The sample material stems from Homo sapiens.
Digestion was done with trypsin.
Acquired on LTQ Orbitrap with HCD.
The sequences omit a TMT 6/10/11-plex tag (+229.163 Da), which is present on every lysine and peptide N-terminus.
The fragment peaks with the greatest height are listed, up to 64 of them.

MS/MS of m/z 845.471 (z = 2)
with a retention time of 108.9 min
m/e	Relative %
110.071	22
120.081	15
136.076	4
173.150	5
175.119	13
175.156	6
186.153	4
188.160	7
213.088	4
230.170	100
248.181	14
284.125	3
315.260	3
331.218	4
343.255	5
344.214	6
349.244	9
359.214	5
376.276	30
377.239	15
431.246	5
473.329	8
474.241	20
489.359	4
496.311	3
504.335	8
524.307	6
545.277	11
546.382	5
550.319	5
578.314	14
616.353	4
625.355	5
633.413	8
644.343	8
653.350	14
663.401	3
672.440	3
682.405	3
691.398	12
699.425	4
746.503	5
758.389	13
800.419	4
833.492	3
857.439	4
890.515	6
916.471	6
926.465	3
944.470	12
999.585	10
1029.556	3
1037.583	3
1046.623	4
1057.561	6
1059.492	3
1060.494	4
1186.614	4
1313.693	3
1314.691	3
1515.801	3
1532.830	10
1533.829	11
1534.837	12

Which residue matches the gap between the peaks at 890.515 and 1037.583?
The distance between the peaks is 147.068, which fits the residue mass of phenylalanine (F), 147.068.

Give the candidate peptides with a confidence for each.
* FFEFGSLEQK (confidence 99%)

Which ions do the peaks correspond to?
376.276: y1+; 504.335: y2+; 833.492: y5+; 890.515: y6+; 1037.583: y7+; 1313.693: y9+; 377.239: b1+; 524.307: b2+; 653.350: b3+; 800.419: b4+; 857.439: b5+; 944.470: b6+; 1057.561: b7+; 616.353: y3-NH3+; 926.465: b6-H2O+; 349.244: a1+; 496.311: a2+; 625.355: a3+; 916.471: a6+; 1029.556: a7+; 120.081: imm. F; 230.170: intact tag; 1314.691: y9+ isotope

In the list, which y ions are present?
y1, y2, y5, y6, y7 and y9.

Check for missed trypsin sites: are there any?
There are none.